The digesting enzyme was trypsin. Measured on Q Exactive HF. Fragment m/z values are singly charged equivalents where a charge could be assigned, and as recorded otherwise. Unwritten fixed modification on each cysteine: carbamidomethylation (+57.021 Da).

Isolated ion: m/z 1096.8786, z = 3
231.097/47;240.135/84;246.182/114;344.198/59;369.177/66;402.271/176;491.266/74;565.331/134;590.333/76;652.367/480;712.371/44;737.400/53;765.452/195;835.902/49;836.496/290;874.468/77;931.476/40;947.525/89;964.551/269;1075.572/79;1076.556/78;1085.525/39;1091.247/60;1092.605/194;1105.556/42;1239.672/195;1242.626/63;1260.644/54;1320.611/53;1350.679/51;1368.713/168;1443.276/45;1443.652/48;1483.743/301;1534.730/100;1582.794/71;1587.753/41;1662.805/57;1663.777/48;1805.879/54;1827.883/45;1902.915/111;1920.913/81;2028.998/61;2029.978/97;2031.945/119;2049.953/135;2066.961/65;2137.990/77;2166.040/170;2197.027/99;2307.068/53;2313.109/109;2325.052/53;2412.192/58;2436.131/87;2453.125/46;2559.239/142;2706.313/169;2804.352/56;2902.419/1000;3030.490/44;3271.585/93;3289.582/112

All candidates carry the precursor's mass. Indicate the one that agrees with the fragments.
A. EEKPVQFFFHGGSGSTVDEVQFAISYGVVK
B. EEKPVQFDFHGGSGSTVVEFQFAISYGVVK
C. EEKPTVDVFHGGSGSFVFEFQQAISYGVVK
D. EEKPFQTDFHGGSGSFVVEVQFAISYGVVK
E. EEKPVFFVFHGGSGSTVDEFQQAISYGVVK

Option E. b and y ion matches: 10 for A, 10 for B, 17 for C, 9 for D and 28 for E.

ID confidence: confident
Labelled peaks: 231.10 is a2 | 246.18 is y2 | 344.20 is internal PVF | 369.18 is b3-18 | 402.27 is y4 | 491.27 is internal PVFF | 565.33 is y5 | 590.33 is internal PVFFV | 652.37 is y6 | 712.37 is b6-18 | 737.40 is internal PVFFVF | 765.45 is y7 | 836.50 is y8 | 947.53 is y9-17 | 964.55 is y9 | 1075.57 is y10-17 | 1092.61 is y10 | 1105.56 is b9-18 | 1239.67 is y11 | 1242.63 is b10-18 | 1260.64 is b10 | 1368.71 is y12 | 1483.74 is y13 | 1582.79 is y14 | 1587.75 is b15-18 | 1805.88 is b17 | 1827.88 is y17 | 1902.92 is b18-18 | 1920.91 is b18 | 2029.00 is y20 | 2031.95 is b19-18 | 2049.95 is b19 | 2166.04 is y21 | 2197.03 is b20 | 2307.07 is b21-18 | 2313.11 is y22 | 2325.05 is b21 | 2412.19 is y23 | 2436.13 is b22-17 | 2453.13 is b22 | 2559.24 is y24 | 2706.31 is y25 | 2902.42 is y27 | 3030.49 is y28